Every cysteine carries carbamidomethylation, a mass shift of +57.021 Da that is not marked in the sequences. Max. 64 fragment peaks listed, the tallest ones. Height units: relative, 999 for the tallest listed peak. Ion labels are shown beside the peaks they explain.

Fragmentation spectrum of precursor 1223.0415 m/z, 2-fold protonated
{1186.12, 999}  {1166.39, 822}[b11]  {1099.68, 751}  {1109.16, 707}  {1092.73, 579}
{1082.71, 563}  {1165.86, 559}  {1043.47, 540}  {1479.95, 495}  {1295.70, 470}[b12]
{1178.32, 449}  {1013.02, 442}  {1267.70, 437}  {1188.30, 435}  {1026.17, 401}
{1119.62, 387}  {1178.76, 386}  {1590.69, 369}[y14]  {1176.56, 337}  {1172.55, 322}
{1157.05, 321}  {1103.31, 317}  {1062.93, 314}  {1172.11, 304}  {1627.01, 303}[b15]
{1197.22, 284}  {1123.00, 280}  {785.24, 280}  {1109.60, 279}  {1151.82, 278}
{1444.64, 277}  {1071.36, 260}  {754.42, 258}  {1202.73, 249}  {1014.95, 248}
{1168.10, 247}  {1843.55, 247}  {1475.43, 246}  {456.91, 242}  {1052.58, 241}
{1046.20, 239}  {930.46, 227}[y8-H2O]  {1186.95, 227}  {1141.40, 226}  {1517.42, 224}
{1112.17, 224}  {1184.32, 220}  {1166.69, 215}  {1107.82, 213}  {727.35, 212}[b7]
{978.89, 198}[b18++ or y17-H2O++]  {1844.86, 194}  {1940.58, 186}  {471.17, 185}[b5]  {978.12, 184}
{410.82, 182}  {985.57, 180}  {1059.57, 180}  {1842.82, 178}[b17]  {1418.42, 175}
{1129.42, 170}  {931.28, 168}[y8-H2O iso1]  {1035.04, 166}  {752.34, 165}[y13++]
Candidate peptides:
1. AIQASQQQSSHEAMETDNNNNK: very likely
Chemical formula: C95H153N33O41S
Error: +2.5 ppm
Matched intensity: 16%

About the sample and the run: The biological material was derived from Arabidopsis thaliana. Enzyme: trypsin. Instrument and fragmentation method: Orbitrap Fusion, CID. Low-resolution MS/MS; allow 0.5 m/z on fragment masses.